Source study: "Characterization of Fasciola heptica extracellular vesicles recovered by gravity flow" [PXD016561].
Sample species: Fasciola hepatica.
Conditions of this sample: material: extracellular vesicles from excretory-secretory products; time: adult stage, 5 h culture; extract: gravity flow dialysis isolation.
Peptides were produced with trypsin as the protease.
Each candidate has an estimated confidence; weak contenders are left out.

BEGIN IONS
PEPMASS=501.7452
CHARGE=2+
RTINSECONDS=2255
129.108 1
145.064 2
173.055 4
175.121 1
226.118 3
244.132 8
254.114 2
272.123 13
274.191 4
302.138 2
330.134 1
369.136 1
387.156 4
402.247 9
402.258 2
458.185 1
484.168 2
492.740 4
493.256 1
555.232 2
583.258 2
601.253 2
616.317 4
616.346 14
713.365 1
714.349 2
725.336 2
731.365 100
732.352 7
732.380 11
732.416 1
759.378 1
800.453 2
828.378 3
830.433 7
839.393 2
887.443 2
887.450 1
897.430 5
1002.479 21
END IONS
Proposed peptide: DGVDDVQVR (secure)
Elemental formula: C40H67N13O17; Calculated mass: 1001.4778 Da; Organism: Fasciola hepatica; Order taken from the database: D5-V6
Annotated peaks: b2 (173.055); y1 (175.121); a3 (244.132); b3-H2O (254.114); b3 (272.123); y2 (274.191); internal-VDD (330.134); b4-H2O (369.136); b4 (387.156); y3 (402.247); b5-H2O (484.168); precursor-H2O++ (492.740); b6 (601.253); y5 (616.346); y6-H2O (713.365); y6-NH3 (714.349); y6 (731.365); b8 (828.378); y7 (830.433); y8 (887.450)